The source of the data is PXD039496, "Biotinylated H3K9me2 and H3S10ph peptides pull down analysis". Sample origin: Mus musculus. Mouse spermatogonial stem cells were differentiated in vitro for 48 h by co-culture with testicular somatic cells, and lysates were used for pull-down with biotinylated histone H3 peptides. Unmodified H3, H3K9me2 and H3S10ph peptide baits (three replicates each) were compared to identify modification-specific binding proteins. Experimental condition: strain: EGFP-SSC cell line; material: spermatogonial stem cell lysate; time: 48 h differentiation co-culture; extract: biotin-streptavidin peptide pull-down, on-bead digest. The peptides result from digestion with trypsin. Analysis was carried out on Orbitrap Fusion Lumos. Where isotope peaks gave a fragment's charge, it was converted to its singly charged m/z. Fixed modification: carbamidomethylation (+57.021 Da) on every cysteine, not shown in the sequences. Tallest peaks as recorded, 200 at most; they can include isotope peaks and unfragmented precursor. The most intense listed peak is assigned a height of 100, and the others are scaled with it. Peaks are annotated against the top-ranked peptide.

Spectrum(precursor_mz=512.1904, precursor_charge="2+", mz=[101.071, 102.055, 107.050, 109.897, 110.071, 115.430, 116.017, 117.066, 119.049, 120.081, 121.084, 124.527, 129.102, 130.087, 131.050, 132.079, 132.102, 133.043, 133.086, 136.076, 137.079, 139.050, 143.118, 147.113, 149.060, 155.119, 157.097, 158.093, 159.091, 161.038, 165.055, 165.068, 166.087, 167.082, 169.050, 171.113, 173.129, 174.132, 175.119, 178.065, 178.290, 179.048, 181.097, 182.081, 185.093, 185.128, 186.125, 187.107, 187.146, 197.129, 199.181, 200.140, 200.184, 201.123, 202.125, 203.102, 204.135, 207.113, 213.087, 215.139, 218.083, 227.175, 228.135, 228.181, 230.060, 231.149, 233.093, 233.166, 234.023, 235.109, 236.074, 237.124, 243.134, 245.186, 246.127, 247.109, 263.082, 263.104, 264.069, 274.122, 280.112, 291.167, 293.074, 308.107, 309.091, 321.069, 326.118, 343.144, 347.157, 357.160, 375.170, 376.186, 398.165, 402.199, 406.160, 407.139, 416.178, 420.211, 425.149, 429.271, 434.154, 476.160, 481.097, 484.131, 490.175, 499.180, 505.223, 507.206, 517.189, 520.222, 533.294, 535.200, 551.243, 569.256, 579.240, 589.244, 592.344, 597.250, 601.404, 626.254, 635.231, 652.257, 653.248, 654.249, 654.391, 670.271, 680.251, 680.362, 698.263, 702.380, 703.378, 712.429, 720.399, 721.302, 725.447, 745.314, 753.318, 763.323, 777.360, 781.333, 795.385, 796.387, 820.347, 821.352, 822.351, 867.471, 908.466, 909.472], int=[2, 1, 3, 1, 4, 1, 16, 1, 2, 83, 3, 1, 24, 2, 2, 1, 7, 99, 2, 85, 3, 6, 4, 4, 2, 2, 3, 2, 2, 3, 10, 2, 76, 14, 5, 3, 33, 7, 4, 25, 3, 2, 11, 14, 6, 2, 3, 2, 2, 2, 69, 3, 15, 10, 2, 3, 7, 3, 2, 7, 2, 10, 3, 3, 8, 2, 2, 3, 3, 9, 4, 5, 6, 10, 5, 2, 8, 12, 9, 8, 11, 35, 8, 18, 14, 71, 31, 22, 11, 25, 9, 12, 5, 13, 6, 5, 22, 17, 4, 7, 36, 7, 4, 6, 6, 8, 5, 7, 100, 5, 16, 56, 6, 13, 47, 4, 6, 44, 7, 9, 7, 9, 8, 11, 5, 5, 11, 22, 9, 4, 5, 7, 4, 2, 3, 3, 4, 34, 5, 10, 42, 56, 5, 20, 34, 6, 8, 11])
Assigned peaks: y1 (166.087), y2 (326.118), b2 (321.069), b3 (434.154), b4 (535.200), b5 (698.263), y2-H2O (308.107), b4-H2O (517.189), b5-H2O (680.251), a1 (133.043), a2 (293.074), a3 (406.160), a4 (507.206), a5 (670.271), internal CLT-H2O (357.160), internal CLT (375.170), internal TYC-H2O (407.139), internal TYC (425.149), Imm-F (120.081), Imm-Y (136.076), Imm-F isotope (121.084), Imm-Y isotope (137.079)
Top candidate: CCLTYCF, 0.95
PTMs: only the fixed ones; Elemental formula: C43H62N10O13S3; Explained intensity: 39%; Bond coverage: 5 of 6; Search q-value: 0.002; From protein: Ubiquitin-ribosomal protein eS31 fusion protein (Rps27a, P62983); Residues: 144-150; Neutral mass: 1022.366 Da; Residues the ladder does not order: none